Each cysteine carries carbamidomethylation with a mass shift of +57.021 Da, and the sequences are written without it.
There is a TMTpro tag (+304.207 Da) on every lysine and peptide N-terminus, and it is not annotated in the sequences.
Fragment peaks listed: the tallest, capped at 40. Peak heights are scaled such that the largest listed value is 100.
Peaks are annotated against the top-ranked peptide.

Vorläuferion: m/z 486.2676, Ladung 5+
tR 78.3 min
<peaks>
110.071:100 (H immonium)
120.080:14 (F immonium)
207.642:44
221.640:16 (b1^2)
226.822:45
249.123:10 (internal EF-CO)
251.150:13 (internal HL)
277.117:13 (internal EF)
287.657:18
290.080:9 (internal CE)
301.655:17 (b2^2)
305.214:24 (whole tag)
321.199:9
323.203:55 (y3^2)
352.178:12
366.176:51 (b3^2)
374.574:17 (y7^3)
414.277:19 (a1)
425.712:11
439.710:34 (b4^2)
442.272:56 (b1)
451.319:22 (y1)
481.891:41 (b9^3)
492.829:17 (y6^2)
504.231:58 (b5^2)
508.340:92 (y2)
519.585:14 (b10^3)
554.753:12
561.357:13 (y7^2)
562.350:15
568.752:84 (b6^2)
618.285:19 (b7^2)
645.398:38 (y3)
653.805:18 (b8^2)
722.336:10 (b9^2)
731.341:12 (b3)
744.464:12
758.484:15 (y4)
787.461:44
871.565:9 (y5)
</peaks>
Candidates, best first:
1) HCEFEEVAHLLIHGK (prob. 99%)
Calculated mass: 2426.3026 Da
Mass error: -0.4 ppm
Matched intensity: 80%
Bonds covered: 14 of 14
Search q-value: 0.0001
Precursor neutral mass: 2426.302 Da
Residues whose order the peaks leave open: none

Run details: The protein sample was treated with trypsin for digestion. The experiment used Orbitrap Fusion Lumos as its mass spectrometer.